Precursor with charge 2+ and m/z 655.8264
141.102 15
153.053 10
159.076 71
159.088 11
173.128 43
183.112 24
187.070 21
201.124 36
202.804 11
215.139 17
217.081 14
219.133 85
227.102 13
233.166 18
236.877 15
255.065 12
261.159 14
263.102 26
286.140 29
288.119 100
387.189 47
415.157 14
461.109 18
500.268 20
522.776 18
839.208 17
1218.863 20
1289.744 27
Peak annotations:
y2	219.13
b2	159.08
b3	288.12
b4	387.19
b5	500.27
y2-H2O	201.12
internal-GE	187.07
internal-DT	217.08
internal-LF-CO	233.17
internal-LF	261.16
internal-FD	263.10
internal-GEV	286.14
Candidates, best first: {"TGEVLFDTSAASL": 0.90}
Mods: none
Molecular formula: C57H91N13O22
Precursor error: -1.5 ppm
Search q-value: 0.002
Taxon: Madurella mycetomatis

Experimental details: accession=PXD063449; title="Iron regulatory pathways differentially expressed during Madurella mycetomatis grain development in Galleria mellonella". Species sampled: Madurella mycetomatis. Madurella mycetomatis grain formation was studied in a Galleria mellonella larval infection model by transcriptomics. Experimental condition: strain: MM55; material: mycelia; treatment: iron limitation; time: 7 days; medium: iron-deplete yeast nitrogen base with glucose and glutamine, pH 6.5; extract: SDS lysate, FASP tryptic digest. Digestion: trypsin. Instrument: Q Exactive, HCD.